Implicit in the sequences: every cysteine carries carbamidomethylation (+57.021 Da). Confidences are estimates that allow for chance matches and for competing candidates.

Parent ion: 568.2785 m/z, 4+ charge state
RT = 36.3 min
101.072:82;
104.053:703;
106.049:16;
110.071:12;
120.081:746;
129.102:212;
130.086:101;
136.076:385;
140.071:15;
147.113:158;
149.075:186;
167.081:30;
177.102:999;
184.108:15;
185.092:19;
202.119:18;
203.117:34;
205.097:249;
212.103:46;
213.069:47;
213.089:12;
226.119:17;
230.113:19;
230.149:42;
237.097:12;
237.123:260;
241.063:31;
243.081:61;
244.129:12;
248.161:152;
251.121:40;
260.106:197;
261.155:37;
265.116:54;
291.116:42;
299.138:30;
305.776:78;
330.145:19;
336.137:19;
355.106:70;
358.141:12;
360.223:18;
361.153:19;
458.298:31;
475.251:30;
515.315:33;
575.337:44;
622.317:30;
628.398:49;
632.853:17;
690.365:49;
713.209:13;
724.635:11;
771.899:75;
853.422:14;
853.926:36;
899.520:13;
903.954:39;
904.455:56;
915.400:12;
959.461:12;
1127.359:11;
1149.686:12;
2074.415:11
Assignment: GFMQTYYDDHLRDLGPLTK
Estimated probability: 0.99
PTMs: none; Chemical formula: C102H152N26O31S; Precursor mass error: +0.5 ppm; Intensity explained: 83%; Bonds covered: 14 of 18; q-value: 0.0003; Precursor neutral mass: 2269.085 Da; Order not fixed by the main ion series: G1-F2, H10-L11, R12-D13, P16-L17
Peak labels:
  101.072 imm Q
  104.053 imm M
  110.071 imm H
  120.081 imm F
  129.102 y1-H2O
  130.086 y1-NH3
  136.076 imm Y
  147.113 y1
  177.102 a2
  202.119 internal QT-CO
  205.097 b2
  212.103 internal QT-H2O
  230.113 internal QT
  230.149 y2-H2O
  237.123 internal TY-CO
  248.161 y2
  260.106 internal MQ
  265.116 internal TY
  336.137 b3
  361.153 internal MQT
  458.298 y4
  515.315 y5
  575.337 y10++
  628.398 y6
  632.853 y11++
  690.365 y12++
  771.899 y13++
  853.422 y14++
  899.520 y8
  903.954 y15++
  904.455 y15++ 13C
  959.461 y16-NH3++
  1149.686 y10

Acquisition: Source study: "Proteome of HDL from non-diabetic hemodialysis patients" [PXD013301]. Organism: Homo sapiens. Experimental condition: material: HDL from plasma; clinical group: healthy control (potential kidney donor). Protease for the digest: trypsin. Measurements were performed with Q Exactive as the instrument.